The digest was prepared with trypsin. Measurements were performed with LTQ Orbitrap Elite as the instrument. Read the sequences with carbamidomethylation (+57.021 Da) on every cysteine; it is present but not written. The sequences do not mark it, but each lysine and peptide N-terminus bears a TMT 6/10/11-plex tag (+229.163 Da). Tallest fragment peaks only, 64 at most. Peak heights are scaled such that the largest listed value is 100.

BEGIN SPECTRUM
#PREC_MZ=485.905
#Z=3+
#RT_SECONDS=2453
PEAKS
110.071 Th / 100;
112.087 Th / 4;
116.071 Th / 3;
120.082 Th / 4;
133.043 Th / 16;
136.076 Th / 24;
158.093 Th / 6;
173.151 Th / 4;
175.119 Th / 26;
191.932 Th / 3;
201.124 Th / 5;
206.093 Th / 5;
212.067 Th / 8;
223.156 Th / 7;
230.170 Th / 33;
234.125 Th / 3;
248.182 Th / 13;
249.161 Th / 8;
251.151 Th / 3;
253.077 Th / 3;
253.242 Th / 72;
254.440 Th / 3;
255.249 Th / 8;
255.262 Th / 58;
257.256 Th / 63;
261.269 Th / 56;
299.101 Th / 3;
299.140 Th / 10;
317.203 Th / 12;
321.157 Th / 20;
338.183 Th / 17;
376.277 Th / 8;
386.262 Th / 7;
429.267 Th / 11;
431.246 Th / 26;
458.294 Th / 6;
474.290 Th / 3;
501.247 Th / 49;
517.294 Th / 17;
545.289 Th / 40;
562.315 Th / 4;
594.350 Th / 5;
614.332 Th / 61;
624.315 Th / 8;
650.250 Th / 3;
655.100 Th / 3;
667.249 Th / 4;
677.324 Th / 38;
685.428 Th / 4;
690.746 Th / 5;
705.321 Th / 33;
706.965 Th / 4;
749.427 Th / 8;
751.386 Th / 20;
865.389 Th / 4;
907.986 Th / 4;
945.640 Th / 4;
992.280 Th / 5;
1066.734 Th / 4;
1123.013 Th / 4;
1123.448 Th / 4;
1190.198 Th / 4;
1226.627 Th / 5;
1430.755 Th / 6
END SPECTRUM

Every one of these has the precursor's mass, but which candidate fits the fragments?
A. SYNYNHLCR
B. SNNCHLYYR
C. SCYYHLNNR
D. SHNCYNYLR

Answer B: SNNCHLYYR. Matched b and y ions per candidate: 2 for A, 9 for B, 2 for C and 2 for D.

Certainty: secure
Fragment assignments: 110.071 imm H; 112.087 imm R-NH3; 133.043 imm C(cam); 136.076 imm Y; 158.093 y1-NH3+; 175.119 y1+; 223.156 internal HL-CO; 230.170 intact tag; 251.151 internal HL; 317.203 b1+; 321.157 y2-NH3+; 338.183 y2+; 431.246 b2+; 501.247 y3+; 517.294 a3+; 545.289 b3+; 614.332 y4+; 677.324 a4+; 705.321 b4+; 751.386 y5+